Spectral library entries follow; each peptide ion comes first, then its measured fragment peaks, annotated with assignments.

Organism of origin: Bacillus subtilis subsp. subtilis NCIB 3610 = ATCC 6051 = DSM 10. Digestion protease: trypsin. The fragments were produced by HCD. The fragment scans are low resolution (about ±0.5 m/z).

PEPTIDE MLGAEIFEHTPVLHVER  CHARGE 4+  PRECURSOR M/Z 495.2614
  ion at 200.31, 57
  ion at 201.10, 98
  ion at 215.13, 62
  ion at 217.15, 999 a2
  ion at 218.17, 86
  ion at 228.20, 85
  ion at 233.11, 201
  ion at 239.08, 105
  ion at 245.14, 160 b2
  ion at 249.11, 69
  ion at 253.19, 65
  ion at 258.11, 269
  ion at 261.06, 59
  ion at 267.11, 81
  ion at 270.88, 151
  ion at 304.15, 67 y2
  ion at 327.19, 91 y5^2+
  ion at 343.15, 60
  ion at 371.27, 82
  ion at 382.16, 85
  ion at 396.21, 75
  ion at 403.15, 173 y3
  ion at 408.42, 70
  ion at 414.14, 75
  ion at 425.47, 105
  ion at 455.52, 134 y11^3+
  ion at 466.14, 56
  ion at 467.14, 76
  ion at 475.83, 89 y8^2+
  ion at 477.10, 114
  ion at 483.46, 71
  ion at 486.88, 122
  ion at 493.09, 161
  ion at 514.87, 113 b9^2+
  ion at 522.48, 237
  ion at 530.14, 147
  ion at 535.22, 153
  ion at 535.99, 193
  ion at 540.20, 235 y4
  ion at 541.22, 71 y4 iso1
  ion at 544.56, 198 y9^2+
  ion at 559.58, 101
  ion at 578.91, 610 y15^3+
  ion at 585.29, 64
  ion at 599.99, 107
  ion at 609.04, 91 y10^2+
  ion at 628.24, 127
  ion at 628.91, 135
  ion at 653.29, 132 y5
  ion at 673.37, 171
  ion at 682.60, 437 y11^2+
  ion at 729.48, 293
  ion at 730.47, 85
  ion at 739.19, 282
  ion at 794.81, 66
  ion at 803.27, 93 y13^2+
  ion at 804.04, 120
  ion at 849.43, 394 y7
  ion at 850.58, 201 y7 iso1
  ion at 867.61, 177 y15^2+
  ion at 885.24, 58
  ion at 930.31, 65
  ion at 950.50, 115 y8
  ion at 1043.47, 61
Confidence in the match: 99%

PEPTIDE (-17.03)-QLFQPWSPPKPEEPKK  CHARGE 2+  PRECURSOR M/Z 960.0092
  ion at 226.15, 350
  ion at 242.18, 58
  ion at 243.27, 69
  ion at 244.11, 116
  ion at 246.23, 79
  ion at 254.18, 74
  ion at 256.10, 364
  ion at 257.12, 92
  ion at 275.13, 63 y2
  ion at 276.08, 423
  ion at 277.06, 89
  ion at 284.14, 381
  ion at 323.14, 440
  ion at 324.10, 85
  ion at 334.23, 65
  ion at 342.99, 135
  ion at 344.14, 67
  ion at 353.18, 76
  ion at 356.22, 61
  ion at 357.15, 126
  ion at 371.13, 396
  ion at 372.23, 633 y3 or b3
  ion at 373.25, 113
  ion at 389.13, 199
  ion at 394.21, 91
  ion at 412.22, 77
  ion at 421.27, 70
  ion at 436.37, 99
  ion at 439.02, 83
  ion at 452.61, 68
  ion at 465.96, 70
  ion at 482.23, 61 b4-18
  ion at 483.31, 80 b4-17 or y4-18
  ion at 485.24, 75
  ion at 500.10, 254 b4
  ion at 521.06, 59
  ion at 525.15, 114 y9^2+
  ion at 545.89, 64
  ion at 547.43, 74
  ion at 581.04, 81
  ion at 587.17, 64
  ion at 597.24, 74 b5
  ion at 598.15, 76
  ion at 661.92, 100 y11^2+
  ion at 678.22, 298
  ion at 679.10, 91
  ion at 701.58, 128
  ion at 710.40, 464
  ion at 717.42, 91
  ion at 727.22, 382 y6
  ion at 728.33, 124 y6 iso1
  ion at 765.55, 169
  ion at 766.25, 63 b6-17
  ion at 783.26, 75 b6
  ion at 837.34, 69 y7-18
  ion at 870.43, 75 b7
  ion at 903.41, 81
  ion at 937.41, 60
  ion at 943.40, 58
  ion at 952.30, 78
  ion at 1049.62, 999 y9
  ion at 1050.77, 333 y9 iso1
  ion at 1136.61, 293 y10
  ion at 1137.61, 141 y10 iso1
Confidence in the match: 99%

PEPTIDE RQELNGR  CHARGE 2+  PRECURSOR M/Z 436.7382
  ion at 215.26, 63
  ion at 216.13, 30
  ion at 226.22, 23
  ion at 232.13, 27 y2
  ion at 234.25, 26
  ion at 240.25, 36
  ion at 256.00, 24
  ion at 268.00, 36 b2-17
  ion at 269.20, 22
  ion at 273.19, 28
  ion at 285.09, 41 b2
  ion at 290.42, 31
  ion at 298.22, 28
  ion at 312.25, 23
  ion at 320.70, 23
  ion at 322.14, 21
  ion at 327.12, 28
  ion at 328.05, 41
  ion at 329.24, 44
  ion at 333.88, 25
  ion at 335.01, 24
  ion at 340.12, 29
  ion at 356.29, 28
  ion at 373.08, 35
  ion at 375.28, 22
  ion at 384.33, 45
  ion at 391.22, 27
  ion at 393.44, 28
  ion at 397.22, 56 b3-17
  ion at 399.03, 52
  ion at 399.93, 34
  ion at 402.43, 81
  ion at 406.18, 157
  ion at 407.20, 136
  ion at 412.11, 31
  ion at 413.84, 40
  ion at 414.54, 47
  ion at 415.71, 60
  ion at 418.90, 74
  ion at 419.87, 127
  ion at 427.68, 73
  ion at 428.32, 999
  ion at 499.81, 36
  ion at 510.06, 24
  ion at 511.04, 33
  ion at 527.31, 70 b4
  ion at 528.18, 50
  ion at 570.28, 31 y5-18
  ion at 587.36, 32
  ion at 588.29, 78 y5
  ion at 613.24, 45
  ion at 624.18, 23
  ion at 641.17, 48
  ion at 642.24, 39
  ion at 681.21, 31
  ion at 697.17, 28
  ion at 698.23, 104 b6
  ion at 699.39, 42 b6 iso1
  ion at 715.22, 39
  ion at 716.21, 187 y6
  ion at 717.08, 56 y6 iso1
  ion at 744.30, 28
  ion at 813.33, 85
  ion at 814.14, 41
Confidence in the match: 99%